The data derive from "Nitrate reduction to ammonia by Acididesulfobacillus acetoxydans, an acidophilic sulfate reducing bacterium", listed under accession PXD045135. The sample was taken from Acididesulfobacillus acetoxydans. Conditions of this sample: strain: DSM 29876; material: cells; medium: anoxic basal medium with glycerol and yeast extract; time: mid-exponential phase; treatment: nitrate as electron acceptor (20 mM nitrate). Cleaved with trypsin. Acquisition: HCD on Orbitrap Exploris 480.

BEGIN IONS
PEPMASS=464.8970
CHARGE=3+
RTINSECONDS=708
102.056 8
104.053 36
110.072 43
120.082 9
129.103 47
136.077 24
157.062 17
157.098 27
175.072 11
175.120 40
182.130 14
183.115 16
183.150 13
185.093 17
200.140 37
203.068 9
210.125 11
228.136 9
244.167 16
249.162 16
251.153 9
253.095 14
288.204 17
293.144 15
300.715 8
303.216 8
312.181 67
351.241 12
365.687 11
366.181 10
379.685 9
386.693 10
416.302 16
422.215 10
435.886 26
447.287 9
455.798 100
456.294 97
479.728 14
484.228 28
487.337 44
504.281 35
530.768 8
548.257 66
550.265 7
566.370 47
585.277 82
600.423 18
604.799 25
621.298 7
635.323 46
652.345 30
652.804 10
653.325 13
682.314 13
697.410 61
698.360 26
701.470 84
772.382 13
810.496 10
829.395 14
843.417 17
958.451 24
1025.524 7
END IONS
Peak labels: 548.257 (y9++), 635.323 (y5+), 110.072 (H immonium), 175.120 (y1+), 104.053 (M immonium), 504.281 (y4+), 157.098 (a2+), 435.886 (y11+++), 604.799 (y10++), 958.451 (y8+), 185.093 (b2+), 843.417 (y7+), 288.204 (y2+), 479.728 (y8++), 653.325 (y11++), 772.382 (y6+), 422.215 (y7++), 386.693 (y6++), 366.181 (int. LHD), 379.685 (b7++), 102.056 (E immonium), 621.298 (b6+), 550.265 (b5+)
Top hit: SPLHDAHMSELR
Conf.: 0.99
Alternative assignments: nothing close
PTMs: none | Calculated mass: 1391.6616 Da | Mass error: +5.4 ppm | Matched intensity: 32% | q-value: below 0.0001 | Protein match: Flagellar biosynthesis protein FlhF (DEACI_0254, A0A8S0WHW0) | Taxon: Acididesulfobacillus acetoxydans | Neutral mass: 1391.669 Da | Order taken from the database: S9-E10
Further peaks fit a co-eluting peptide: AGIKPVMITGDHR (3+, m/z 465.59): 312.181 (y2+), 484.228 (y4+), 566.370 (b6+), 585.277 (y5+), 697.410 (b7+), 698.360 (y6+), 810.496 (b8+), 1025.524 (y9+)